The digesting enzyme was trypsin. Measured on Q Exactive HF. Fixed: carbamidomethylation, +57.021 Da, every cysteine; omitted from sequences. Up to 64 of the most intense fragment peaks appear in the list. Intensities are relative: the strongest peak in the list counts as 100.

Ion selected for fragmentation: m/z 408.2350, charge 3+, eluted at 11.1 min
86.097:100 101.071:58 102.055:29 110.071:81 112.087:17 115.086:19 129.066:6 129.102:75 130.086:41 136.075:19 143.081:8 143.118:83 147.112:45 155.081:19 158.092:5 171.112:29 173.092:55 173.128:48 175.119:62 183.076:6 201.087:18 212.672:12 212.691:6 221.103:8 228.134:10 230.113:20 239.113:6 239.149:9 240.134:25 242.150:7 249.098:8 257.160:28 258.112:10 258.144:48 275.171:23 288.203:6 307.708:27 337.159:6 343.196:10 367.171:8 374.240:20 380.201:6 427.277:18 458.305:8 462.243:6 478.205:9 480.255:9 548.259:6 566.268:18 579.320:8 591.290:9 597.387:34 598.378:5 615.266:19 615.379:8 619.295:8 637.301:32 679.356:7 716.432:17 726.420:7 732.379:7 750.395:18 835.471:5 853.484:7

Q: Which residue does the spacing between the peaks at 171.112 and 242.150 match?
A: The peaks are 71.038 apart, matching alanine (A) with residue mass 71.037.

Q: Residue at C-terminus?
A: Lysine, i.e. K.

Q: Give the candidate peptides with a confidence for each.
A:
* VAAQHTGAIVQK: almost certain, 99%

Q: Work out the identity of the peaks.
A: 86.097 is L/I immonium; 101.071 is Q immonium; 110.071 is H immonium; 129.102 is y1-H2O; 130.086 is y1-NH3; 143.118 is a2; 147.112 is y1; 171.112 is b2; 230.113 is internal-TGA; 242.150 is b3; 257.160 is y2-H2O; 258.144 is y2-NH3; 275.171 is y2; 337.159 is internal-AQH; 343.196 is internal-TGAI; 367.171 is internal-QHT; 374.240 is y3; 591.290 is b6-NH3; 615.379 is y6; 716.432 is y7; 835.471 is y8-H2O; 853.484 is y8